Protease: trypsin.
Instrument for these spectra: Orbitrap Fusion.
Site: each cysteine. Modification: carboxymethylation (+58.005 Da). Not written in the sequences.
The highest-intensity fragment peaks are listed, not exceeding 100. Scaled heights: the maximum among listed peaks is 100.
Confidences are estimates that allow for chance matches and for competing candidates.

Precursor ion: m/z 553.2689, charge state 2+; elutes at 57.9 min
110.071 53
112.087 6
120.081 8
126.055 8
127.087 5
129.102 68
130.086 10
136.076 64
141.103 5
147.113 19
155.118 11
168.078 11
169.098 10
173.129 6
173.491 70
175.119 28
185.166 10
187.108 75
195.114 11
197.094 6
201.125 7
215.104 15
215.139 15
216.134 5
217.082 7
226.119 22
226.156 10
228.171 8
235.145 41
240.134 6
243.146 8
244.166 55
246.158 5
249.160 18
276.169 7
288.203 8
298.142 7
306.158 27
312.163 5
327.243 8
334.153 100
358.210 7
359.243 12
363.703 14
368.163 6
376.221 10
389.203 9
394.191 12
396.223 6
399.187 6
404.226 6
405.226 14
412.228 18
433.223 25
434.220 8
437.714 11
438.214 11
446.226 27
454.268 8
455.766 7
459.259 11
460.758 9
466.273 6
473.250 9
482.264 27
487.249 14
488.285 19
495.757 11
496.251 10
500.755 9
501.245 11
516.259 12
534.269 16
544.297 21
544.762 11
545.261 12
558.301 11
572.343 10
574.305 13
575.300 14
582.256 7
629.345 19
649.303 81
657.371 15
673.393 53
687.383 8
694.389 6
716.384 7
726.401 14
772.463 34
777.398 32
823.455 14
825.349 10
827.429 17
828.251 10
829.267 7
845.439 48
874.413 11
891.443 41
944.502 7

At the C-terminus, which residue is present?
Arginine, R.

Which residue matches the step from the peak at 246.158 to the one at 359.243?
Between the peaks lies a gap of 113.085, matching leucine or isoleucine (L/I), for which the residue mass is 113.084.

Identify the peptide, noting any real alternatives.
DVNKCEIAR
How sure: 99%
Close rivals: none in contention

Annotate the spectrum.
175.119 is y1; 246.158 is y2; 359.243 is y3; 488.285 is y4; 649.303 is y5; 777.398 is y6; 389.203 is y6++; 891.443 is y7; 446.226 is y7++; 495.757 is y8++; 215.104 is b2; 874.413 is y7-NH3; 437.714 is y7-NH3++; 487.249 is y8-NH3++; 197.094 is b2-H2O; 187.108 is a2; 544.762 is prec-NH3++; 112.087 is immonium R-NH3; 438.214 is y7-NH3++ iso1; 545.261 is prec-NH3++ iso1

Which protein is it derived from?
Coronin-1C (CORO1C, Q9ULV4), residues 326 to 334.

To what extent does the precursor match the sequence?
That is an error of -0.1 ppm, since the calculated m/z is 553.2690.

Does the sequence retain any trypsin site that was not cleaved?
1 missed, following K4.